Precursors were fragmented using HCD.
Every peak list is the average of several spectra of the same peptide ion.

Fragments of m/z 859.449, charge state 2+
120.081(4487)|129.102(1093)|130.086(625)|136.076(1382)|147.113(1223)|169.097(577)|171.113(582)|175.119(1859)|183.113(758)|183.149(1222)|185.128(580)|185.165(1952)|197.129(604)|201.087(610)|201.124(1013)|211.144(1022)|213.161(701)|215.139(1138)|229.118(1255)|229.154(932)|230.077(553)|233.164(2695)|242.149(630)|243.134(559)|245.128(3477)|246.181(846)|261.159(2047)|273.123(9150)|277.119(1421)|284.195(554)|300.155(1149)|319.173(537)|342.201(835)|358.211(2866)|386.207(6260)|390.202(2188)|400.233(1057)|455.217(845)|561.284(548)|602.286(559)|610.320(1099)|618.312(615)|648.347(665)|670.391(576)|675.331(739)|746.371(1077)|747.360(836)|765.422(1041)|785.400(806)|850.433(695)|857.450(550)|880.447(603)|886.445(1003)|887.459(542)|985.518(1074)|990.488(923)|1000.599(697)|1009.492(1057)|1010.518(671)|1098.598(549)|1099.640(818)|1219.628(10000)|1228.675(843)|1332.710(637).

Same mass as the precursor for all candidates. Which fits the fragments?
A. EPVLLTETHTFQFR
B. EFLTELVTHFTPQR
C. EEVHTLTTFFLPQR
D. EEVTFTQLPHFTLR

(B)
Matched b and y ions by option: 2 for A, 9 for B, 2 for C and 1 for D.

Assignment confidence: 99%
Annotation: 175.119 -> y1, 400.233 -> y3, 648.347 -> y5, 785.400 -> y6, 886.445 -> y7, 985.518 -> y8, 1098.598 -> y9, 277.119 -> b2, 390.202 -> b3, 602.286 -> b5-18, 850.433 -> precursor-18^2+, 120.081 -> F immonium, 887.459 -> y7 isotope